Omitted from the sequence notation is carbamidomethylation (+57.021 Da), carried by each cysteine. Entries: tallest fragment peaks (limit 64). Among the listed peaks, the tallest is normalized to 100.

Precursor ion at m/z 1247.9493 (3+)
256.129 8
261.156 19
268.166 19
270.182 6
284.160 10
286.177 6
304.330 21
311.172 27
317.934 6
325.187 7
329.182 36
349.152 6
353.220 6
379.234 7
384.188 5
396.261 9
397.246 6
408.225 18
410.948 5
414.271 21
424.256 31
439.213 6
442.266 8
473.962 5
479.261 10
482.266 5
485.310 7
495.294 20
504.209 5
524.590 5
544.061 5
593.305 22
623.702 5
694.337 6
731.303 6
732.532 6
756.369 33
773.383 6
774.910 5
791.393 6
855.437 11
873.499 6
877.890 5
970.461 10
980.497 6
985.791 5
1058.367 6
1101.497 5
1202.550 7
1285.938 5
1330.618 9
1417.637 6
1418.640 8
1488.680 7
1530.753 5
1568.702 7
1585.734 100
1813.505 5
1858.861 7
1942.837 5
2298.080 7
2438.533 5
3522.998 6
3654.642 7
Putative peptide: GVATLADYTAINAAIGHMISSVPASQTMDVYNAFNK
Estimated probability: 90%
Modified residues: none; Chemical formula: C164H257N43O53S2; Mass error: +2.2 ppm; Cleavages seen: 17 of 35; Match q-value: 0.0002; Observed mass: 3740.826 Da; Residues whose order the peaks leave open: G1-T4, A6-Y8, T9-I19, S20-V22, N35-K36
Ion assignments: 256.129 int(PAS), 261.156 y_2, 268.166 int(VPA), 284.160 int(SVP), 286.177 int(ATL), 311.172 b_4-18, 329.182 b_4, 349.152 int(YNA), 384.188 int(PASQ), 408.225 y_3, 414.271 a_5, 424.256 b_5-18, 439.213 int(IGHM), 442.266 b_5, 479.261 y_4, 495.294 b_6-18, 593.305 y_5, 756.369 y_6, 773.383 b_8-18, 791.393 b_8, 855.437 y_7, 970.461 y_8, 1101.497 y_9, 1202.550 y_10, 1330.618 y_11, 1417.637 y_12, 1418.640 y_12 13C, 1488.680 y_13, 1568.702 y_14-17, 1585.734 y_14, 1858.861 y_17

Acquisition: Protease used: trypsin. Source instrument: Q Exactive.